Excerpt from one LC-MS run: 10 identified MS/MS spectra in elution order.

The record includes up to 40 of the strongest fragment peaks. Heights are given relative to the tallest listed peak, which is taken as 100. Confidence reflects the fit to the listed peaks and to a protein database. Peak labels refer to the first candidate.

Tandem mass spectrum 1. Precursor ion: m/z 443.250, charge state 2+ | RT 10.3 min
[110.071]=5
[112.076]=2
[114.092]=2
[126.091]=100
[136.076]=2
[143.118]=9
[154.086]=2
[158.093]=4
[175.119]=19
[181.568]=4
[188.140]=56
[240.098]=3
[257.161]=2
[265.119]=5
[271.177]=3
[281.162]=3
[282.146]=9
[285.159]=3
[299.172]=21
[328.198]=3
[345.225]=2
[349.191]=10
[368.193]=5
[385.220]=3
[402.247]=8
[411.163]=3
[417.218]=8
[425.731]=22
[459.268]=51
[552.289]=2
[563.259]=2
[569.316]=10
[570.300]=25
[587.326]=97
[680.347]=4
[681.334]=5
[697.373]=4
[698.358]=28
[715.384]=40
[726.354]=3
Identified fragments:
* 175.119 = y1+
* 345.225 = y3+
* 402.247 = y4+
* 459.268 = y5+
* 587.326 = y6+
* 715.384 = y7+
* 299.172 = b2+
* 158.093 = y1-NH3+
* 328.198 = y3-NH3+
* 385.220 = y4-NH3+
* 570.300 = y6-NH3+
* 698.358 = y7-NH3+
* 281.162 = b2-H2O+
* 282.146 = b2-NH3+
* 143.118 = a1+
* 271.177 = a2+
* 126.091 = immonium K(ac)-NH3
Candidate sequences: {"K(+42.01)QQGGGIR": 0.95}
Formula: C36H64N14O12
Residues whose order the peaks leave open: G6-I7

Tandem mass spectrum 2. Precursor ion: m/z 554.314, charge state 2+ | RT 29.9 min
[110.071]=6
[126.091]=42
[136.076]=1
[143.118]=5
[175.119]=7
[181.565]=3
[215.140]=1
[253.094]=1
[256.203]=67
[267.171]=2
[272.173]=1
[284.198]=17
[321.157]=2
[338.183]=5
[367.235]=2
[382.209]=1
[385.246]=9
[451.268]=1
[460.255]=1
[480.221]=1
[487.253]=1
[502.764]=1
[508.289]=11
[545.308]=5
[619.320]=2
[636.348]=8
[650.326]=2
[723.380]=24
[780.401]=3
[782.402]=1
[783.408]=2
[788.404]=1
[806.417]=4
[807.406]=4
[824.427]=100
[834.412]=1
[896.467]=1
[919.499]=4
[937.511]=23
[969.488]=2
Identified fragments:
* 175.119 = y1+
* 338.183 = y2+
* 451.268 = y3+
* 508.289 = y4+
* 636.348 = y5+
* 723.380 = y6+
* 824.427 = y7+
* 937.511 = y8+
* 284.198 = b2+
* 385.246 = b3+
* 321.157 = y2-NH3+
* 619.320 = y5-NH3+
* 806.417 = y7-H2O+
* 807.406 = y7-NH3+
* 919.499 = y8-H2O+
* 460.255 = y8-H2O++
* 267.171 = b2-NH3+
* 367.235 = b3-H2O+
* 143.118 = a1+
* 256.203 = a2+
* 545.308 = precursor-H2O++
* 215.140 = internal LT
* 126.091 = immonium K(ac)-NH3
* 136.076 = immonium Y
Candidate sequences: {"K(+42.01)LTSQGIYR": 0.99}
Formula: C49H82N14O15
Residues whose order the peaks leave open: none

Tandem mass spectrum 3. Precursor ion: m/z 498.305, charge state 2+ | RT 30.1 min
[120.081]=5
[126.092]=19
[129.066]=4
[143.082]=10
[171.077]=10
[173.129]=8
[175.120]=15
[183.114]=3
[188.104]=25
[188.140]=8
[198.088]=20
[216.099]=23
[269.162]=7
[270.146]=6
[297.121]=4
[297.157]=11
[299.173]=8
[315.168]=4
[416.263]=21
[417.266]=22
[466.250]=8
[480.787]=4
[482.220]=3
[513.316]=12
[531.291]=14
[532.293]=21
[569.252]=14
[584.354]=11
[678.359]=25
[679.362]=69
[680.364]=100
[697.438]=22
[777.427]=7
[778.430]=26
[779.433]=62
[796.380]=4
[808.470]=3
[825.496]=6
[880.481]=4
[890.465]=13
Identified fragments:
* 175.120 = y1+
* 416.263 = y3+
* 513.316 = y4+
* 584.354 = y5+
* 697.438 = y6+
* 825.496 = y7+
* 299.173 = b2+
* 808.470 = y7-NH3+
* 126.092 = immonium K(ac)-NH3
Candidate sequences: {"K(+42.01)QLAPIQR": 0.90}
Formula: C44H78N14O12
Residues whose order the peaks leave open: I6-Q7

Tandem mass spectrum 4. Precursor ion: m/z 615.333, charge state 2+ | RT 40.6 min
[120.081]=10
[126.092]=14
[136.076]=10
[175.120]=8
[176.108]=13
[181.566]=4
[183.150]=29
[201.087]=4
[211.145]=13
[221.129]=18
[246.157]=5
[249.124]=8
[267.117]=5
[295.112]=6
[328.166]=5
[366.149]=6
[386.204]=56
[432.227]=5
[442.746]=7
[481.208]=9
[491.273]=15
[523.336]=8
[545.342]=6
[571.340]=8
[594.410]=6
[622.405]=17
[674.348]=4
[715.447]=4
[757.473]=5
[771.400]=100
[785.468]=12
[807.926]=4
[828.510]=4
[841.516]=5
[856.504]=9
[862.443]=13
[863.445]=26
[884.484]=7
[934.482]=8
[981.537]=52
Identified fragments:
* 175.120 = y1+
* 246.157 = y2+
* 674.348 = y5+
* 771.400 = y6+
* 386.204 = y6++
* 884.484 = y7+
* 442.746 = y7++
* 981.537 = y8+
* 491.273 = y8++
* 249.124 = b2+
* 328.166 = b3-H2O+
* 221.129 = a2+
* 183.150 = internal PL-CO
* 201.087 = internal EA
* 211.145 = internal PL
* 120.081 = immonium F
* 126.092 = immonium K(ac)-NH3
Candidate sequences: {"FTPLPK(+42.01)EEAR": 0.99}
Formula: C56H88N14O17
Residues whose order the peaks leave open: F1-T2, K6-E8

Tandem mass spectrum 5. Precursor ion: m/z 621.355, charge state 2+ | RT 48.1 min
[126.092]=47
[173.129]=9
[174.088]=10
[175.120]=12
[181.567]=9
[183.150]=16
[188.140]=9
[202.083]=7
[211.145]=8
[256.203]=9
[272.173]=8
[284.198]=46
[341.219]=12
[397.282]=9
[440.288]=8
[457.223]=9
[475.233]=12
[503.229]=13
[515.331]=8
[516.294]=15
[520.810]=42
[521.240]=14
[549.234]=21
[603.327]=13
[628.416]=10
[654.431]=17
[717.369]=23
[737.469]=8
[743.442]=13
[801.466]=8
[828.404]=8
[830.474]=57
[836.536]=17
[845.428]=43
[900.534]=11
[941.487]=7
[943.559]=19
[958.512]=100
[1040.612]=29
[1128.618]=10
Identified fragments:
* 175.120 = y1+
* 272.173 = y2+
* 516.294 = y4+
* 603.327 = y5+
* 717.369 = y6+
* 845.428 = y7+
* 958.512 = y8+
* 1128.618 = y9+
* 284.198 = b2+
* 397.282 = b3+
* 828.404 = y7-NH3+
* 941.487 = y8-NH3+
* 256.203 = a2+
* 174.088 = internal NS-CO
* 202.083 = internal NS
* 126.092 = immonium K(ac)-NH3
Candidate sequences: {"IK(+42.01)LQNSPFPR": 0.99}
Formula: C57H92N16O15
Residues whose order the peaks leave open: P7-F8

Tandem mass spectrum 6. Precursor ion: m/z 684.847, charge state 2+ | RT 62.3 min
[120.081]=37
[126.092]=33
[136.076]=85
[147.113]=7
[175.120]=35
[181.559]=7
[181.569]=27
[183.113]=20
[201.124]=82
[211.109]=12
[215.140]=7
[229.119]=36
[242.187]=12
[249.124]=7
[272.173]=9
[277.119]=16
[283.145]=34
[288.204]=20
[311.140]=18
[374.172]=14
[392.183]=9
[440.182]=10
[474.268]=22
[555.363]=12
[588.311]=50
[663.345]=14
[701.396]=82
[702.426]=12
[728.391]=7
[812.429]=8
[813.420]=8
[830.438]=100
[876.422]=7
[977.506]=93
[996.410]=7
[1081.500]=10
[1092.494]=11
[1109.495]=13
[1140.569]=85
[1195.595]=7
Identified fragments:
* 175.120 = y1+
* 288.204 = y2+
* 474.268 = y4+
* 588.311 = y5+
* 701.396 = y6+
* 830.438 = y7+
* 977.506 = y8+
* 1140.569 = y9+
* 229.119 = b2+
* 392.183 = b3+
* 812.429 = y7-H2O+
* 211.109 = b2-H2O+
* 374.172 = b3-H2O+
* 201.124 = a2+
* 249.124 = internal FE-CO
* 277.119 = internal FE
* 283.145 = internal YF-CO
* 311.140 = internal YF
* 440.182 = internal YFE
* 120.081 = immonium F
* 136.076 = immonium Y
Candidate sequences: {"EVYFELNGELR": 0.99}
Formula: C62H93N15O20
Residues whose order the peaks leave open: E1-V2, G8-E9

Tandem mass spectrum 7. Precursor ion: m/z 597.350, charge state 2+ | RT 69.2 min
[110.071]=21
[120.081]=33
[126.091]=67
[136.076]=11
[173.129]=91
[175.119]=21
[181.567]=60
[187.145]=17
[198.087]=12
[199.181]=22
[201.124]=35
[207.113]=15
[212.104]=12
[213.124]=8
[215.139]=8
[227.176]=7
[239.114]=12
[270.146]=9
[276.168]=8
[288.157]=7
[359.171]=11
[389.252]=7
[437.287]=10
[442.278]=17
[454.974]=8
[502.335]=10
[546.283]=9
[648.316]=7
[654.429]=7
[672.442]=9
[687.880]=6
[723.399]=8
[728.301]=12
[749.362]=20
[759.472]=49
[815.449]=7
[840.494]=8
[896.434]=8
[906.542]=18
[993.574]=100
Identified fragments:
* 175.119 = y1+
* 276.168 = y2+
* 389.252 = y3+
* 502.335 = y4+
* 672.442 = y5+
* 759.472 = y6+
* 906.542 = y7+
* 993.574 = y8+
* 201.124 = b2+
* 288.157 = b3+
* 654.429 = y5-H2O+
* 270.146 = b3-H2O+
* 173.129 = a2+
* 187.145 = internal LT-CO
* 199.181 = internal LL-CO
* 215.139 = internal LT
* 227.176 = internal LL
* 120.081 = immonium F
* 126.091 = immonium K(ac)-NH3
Candidate sequences: {"SISFSK(+42.01)LLTR": 0.99}
Formula: C54H92N14O16
Residues whose order the peaks leave open: S1-I2

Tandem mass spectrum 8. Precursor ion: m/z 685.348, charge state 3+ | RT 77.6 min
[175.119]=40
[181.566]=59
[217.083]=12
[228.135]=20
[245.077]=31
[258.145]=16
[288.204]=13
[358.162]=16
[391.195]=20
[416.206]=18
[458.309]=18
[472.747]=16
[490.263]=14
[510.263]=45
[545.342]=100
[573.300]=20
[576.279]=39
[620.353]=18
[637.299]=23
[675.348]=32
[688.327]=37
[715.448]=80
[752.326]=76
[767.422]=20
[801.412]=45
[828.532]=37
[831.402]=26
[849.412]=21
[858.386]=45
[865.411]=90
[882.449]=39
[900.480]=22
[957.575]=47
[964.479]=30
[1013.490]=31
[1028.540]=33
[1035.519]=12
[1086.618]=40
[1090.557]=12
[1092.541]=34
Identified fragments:
* 175.119 = y1+
* 391.195 = y3+
* 490.263 = y4+
* 637.299 = y5+
* 752.326 = y6+
* 865.411 = y7+
* 964.479 = y8+
* 1035.519 = y9+
* 1092.541 = y10+
* 576.279 = b4+
* 675.348 = b5+
* 849.412 = b7+
* 510.263 = b9++
* 1090.557 = b10+
* 573.300 = y5-CH4SO+
* 688.327 = y6-CH4SO+
* 801.412 = y7-CH4SO+
* 900.480 = y8-CH4SO+
* 1028.540 = y10-CH4SO+
* 831.402 = b7-H2O+
* 416.206 = b7-H2O++
* 472.747 = b8-H2O++
* 217.083 = internal TD
* 228.135 = internal QV
* 258.145 = internal SLG
Candidate sequences: {"K(+42.01)YNQVSSLGAVLDM(+15.99)VTDR": 0.85, "(+42.01)-KYNQVSSLGAVLDM(+15.99)VTDR": 0.15}
Too few site-determining ions to place the modification firmly.
Formula: C87H144N24O31S
Residues whose order the peaks leave open: K1-Q4, T16-D17

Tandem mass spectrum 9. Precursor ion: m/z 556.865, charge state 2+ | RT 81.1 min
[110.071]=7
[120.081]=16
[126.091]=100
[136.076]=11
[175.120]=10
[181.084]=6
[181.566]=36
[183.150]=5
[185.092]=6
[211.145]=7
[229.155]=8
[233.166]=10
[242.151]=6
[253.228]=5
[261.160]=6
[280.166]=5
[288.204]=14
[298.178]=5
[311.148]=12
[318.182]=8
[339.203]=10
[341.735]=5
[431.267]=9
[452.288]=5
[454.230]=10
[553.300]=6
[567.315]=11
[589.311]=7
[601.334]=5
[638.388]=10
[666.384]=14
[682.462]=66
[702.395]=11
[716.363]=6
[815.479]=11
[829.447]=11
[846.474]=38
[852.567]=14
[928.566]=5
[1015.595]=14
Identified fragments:
* 175.120 = y1+
* 288.204 = y2+
* 682.462 = y6+
* 341.735 = y6++
* 852.567 = y7+
* 261.160 = b2+
* 431.267 = b3+
* 233.166 = a2+
* 452.288 = internal K(+42.01)PLA
* 120.081 = immonium F
* 126.091 = immonium K(ac)-NH3
Candidate sequences: {"IFK(+42.01)PLAILR": 0.99}
Formula: C55H93N13O11
Residues whose order the peaks leave open: I1-F2, P4-I7

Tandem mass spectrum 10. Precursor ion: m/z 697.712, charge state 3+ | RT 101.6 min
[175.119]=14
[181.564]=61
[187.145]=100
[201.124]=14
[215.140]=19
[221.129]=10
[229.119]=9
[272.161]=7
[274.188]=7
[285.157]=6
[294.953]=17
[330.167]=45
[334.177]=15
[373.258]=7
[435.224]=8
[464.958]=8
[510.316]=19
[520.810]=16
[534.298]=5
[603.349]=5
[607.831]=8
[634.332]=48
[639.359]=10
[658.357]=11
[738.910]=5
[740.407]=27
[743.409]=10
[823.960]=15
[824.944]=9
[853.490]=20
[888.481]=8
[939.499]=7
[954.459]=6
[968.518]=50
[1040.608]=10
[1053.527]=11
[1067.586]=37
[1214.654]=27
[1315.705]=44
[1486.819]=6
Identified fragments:
* 175.119 = y1+
* 274.188 = y2+
* 373.258 = y3+
* 510.316 = y4+
* 639.359 = y5+
* 740.407 = y6+
* 853.490 = y7+
* 968.518 = y8+
* 1067.586 = y9+
* 534.298 = y9++
* 1214.654 = y10+
* 607.831 = y10++
* 1315.705 = y11+
* 658.357 = y11++
* 743.409 = y12++
* 824.944 = y13++
* 215.140 = b2+
* 330.167 = b3+
* 187.145 = a2+
* 201.124 = internal LD-CO
* 229.119 = internal LD
* 272.161 = internal K(+42.01)T
* 334.177 = internal YK(+42.01)
* 435.224 = internal YK(+42.01)T
Candidate sequences: {"TLDLYK(+42.01)TFVDLTEHVVR": 0.99}
Formula: C96H151N23O29
Residues whose order the peaks leave open: T1-L2

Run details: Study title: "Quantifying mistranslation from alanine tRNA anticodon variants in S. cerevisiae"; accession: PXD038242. Species of origin: Saccharomyces cerevisiae. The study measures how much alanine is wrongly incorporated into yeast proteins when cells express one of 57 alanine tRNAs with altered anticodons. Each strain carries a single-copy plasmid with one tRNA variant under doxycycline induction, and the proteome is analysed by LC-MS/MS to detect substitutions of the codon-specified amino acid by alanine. Conditions of this sample: material: cells; medium: medium lacking leucine and uracil. Digest: trypsin. The mass spectrometer used was Orbitrap Eclipse, with HCD as the fragmentation method.